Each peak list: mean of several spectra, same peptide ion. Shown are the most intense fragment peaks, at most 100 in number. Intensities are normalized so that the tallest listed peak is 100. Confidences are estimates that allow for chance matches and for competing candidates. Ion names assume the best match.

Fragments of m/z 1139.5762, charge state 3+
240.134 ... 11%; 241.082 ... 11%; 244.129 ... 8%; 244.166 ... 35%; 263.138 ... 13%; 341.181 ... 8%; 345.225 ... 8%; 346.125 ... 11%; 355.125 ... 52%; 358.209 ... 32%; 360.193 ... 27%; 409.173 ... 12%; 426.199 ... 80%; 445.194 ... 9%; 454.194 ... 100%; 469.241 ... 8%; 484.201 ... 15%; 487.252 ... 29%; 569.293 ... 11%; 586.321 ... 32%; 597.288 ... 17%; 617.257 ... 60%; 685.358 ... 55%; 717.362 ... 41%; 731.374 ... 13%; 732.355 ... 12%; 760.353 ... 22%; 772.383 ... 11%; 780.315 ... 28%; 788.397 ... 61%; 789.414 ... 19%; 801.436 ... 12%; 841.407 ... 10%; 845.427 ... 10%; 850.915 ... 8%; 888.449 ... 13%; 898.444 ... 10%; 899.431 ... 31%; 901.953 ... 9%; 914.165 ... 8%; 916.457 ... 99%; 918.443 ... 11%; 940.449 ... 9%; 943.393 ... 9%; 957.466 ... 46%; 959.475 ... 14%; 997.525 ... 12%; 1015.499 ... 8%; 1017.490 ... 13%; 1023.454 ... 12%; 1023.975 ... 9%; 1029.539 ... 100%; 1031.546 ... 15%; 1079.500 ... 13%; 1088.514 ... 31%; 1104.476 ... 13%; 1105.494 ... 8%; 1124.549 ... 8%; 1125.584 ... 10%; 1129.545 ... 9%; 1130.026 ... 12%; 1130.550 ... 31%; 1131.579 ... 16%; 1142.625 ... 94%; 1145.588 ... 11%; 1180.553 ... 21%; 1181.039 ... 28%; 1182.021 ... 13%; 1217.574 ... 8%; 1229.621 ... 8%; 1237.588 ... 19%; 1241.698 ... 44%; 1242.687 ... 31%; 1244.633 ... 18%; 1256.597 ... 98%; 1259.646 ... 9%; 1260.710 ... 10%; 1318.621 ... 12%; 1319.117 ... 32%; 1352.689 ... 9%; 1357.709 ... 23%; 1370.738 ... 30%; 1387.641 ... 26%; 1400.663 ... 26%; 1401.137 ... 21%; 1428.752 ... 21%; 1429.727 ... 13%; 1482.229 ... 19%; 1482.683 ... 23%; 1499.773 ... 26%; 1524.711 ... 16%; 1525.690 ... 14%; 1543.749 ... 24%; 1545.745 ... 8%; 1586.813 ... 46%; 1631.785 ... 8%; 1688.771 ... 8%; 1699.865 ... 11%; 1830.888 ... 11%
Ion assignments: 244.166 is y2, 358.209 is y3, 487.252 is y4, 244.129 is y4(2+), 586.321 is y5, 717.362 is y6, 788.397 is y7, 916.457 is y8, 1029.539 is y9, 1142.625 is y10, 1241.698 is y11, 1370.738 is y12, 1499.773 is y13, 1586.813 is y14, 240.134 is b2, 484.201 is b4, 597.288 is b5, 760.353 is b6, 888.449 is b7, 1017.490 is b8, 1357.709 is b11, 1428.752 is b12, 1543.749 is b13, 772.383 is b13(2+), 959.475 is b17(2+), 1088.514 is b19(2+), 469.241 is y4-H2O, 569.293 is y5-NH3, 898.444 is y8-H2O, 899.431 is y8-NH3, 850.915 is b15-NH3(2+), 1129.545 is b20-NH3(2+), 341.181 is a3, 732.355 is a6, 346.125 is internal-SEE, 445.194 is internal-SEEV, 1242.687 is y11 M+1
Peptide candidates:
#1 Q[Gln->pyro-Glu]KEDLYKELNLADSSLSEEVLIQAMVENPK [near certain, 99%]
Chemical formula: C149H242N36O53S
Calculated monoisotopic mass: 3415.7069 Da
Intensity explained: 45%
Bond coverage: 22 of 29
Residues whose order the peaks leave open: Q1-K2, E3-D4, L9-L11, S14-L16, P29-K30

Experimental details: This sample is of Escherichia coli origin. Fragmentation: HCD.